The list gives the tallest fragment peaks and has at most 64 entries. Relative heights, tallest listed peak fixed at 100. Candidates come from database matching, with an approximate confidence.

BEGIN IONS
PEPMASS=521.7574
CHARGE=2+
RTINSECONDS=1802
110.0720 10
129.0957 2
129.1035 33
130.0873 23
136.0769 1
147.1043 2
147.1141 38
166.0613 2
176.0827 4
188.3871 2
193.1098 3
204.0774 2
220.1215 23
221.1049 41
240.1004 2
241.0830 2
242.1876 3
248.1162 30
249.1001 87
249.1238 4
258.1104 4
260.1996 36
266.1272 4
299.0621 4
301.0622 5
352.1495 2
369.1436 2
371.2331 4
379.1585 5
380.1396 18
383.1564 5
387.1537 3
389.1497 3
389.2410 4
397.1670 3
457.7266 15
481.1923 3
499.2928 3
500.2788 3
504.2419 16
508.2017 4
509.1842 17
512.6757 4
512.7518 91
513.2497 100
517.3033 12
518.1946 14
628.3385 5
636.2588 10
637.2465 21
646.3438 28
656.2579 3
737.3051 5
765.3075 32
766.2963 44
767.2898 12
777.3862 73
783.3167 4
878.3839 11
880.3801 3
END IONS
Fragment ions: y1 +K = 147.1141, y2 +L = 260.1996, y3 +E = 389.2410, y4 +Q = 517.3033, y5 +E = 646.3438, y6 +M = 777.3862, y7 2+ +H = 457.7266, b2 +QH = 266.1272, b3 +M = 397.1670, b6 +EQE = 783.3167, y1-H2O = 129.1035, y1-NH3 = 130.0873, y2-H2O = 242.1876, y3-H2O = 371.2331, y4-H2O = 499.2928, y4-NH3 = 500.2788, y5-H2O = 628.3385, b2-H2O = 248.1162, b2-NH3 = 249.1001, b3-H2O = 379.1585, b3-NH3 = 380.1396, b4-H2O = 508.2017, b4-NH3 = 509.1842, b5-H2O = 636.2588, b5-NH3 = 637.2465, b6-H2O = 765.3075, b6-NH3 = 766.2963, b6-H2O 2+ = 383.1564, b7-H2O = 878.3839, prec-H2O 2+ = 512.7518, prec-NH3 2+ = 513.2497, int(EQ-H2O) = 240.1004, int(EQ) = 258.1104, int(EQE-H2O) = 369.1436, int(EQE) = 387.1537, int(MEQ) = 389.1497, int(MEQE) = 518.1946, imm. H = 110.0720
Candidates:
- QHMEQELK - confident, 99%
Chemical formula: C43H71N13O15S; Mass error: +8.5 ppm; Intensity explained: 85%; Backbone bonds with an ion: 7 of 7; Protein's organism: Homo sapiens; Measured neutral mass: 1041.500 Da; Stretches of unproven order: none

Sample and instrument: Material from Homo sapiens was analysed. Fragmentation = HCD.